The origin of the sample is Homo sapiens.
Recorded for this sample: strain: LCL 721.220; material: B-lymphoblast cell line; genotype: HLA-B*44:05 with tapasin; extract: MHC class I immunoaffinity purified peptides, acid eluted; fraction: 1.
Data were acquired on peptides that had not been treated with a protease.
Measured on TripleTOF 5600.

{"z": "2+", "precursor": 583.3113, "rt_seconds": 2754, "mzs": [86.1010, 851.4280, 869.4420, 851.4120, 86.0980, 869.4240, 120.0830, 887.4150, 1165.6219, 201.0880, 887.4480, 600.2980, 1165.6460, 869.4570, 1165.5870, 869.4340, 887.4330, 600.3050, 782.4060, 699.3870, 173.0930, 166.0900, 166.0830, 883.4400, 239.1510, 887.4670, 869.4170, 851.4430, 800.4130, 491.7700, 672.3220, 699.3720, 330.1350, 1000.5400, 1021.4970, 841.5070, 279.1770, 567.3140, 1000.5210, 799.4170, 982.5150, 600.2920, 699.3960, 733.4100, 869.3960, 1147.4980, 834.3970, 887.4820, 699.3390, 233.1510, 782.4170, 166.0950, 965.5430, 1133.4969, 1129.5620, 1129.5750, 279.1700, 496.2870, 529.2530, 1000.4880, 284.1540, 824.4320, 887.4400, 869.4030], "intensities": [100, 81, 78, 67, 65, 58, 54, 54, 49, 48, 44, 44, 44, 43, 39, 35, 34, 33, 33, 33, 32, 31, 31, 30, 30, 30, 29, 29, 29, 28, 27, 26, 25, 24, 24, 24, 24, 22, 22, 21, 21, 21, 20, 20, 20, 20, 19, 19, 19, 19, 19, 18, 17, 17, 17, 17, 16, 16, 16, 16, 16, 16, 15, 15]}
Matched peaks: y1 at 166.0830; y2 at 279.1700; y9 at 965.5430; b2 at 201.0880; b3 at 330.1350; b5 at 529.2530; b6 at 600.2980; b7 at 699.3720; b8 at 800.4130; b9 at 887.4480; b10 at 1000.5400; b8-H2O at 782.4060; b9-H2O at 869.4340; b10-H2O at 982.5150; b10-H2O++ at 491.7700; a2 at 173.0930; imm. L/I at 86.0980; imm. F at 120.0830
Proposed sequence: AEEKAAVTSLF (0.99)
Modified residues: none
Formula: C52H84N12O18
Precursor error: +4.6 ppm
Intensity explained: 29%
Bond coverage: 8 of 10
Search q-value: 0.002
Source protein: Hemoglobin fetal subunit beta (P02081)
Location: 4-14
Organism: Bos taurus
Measured neutral mass: 1164.608 Da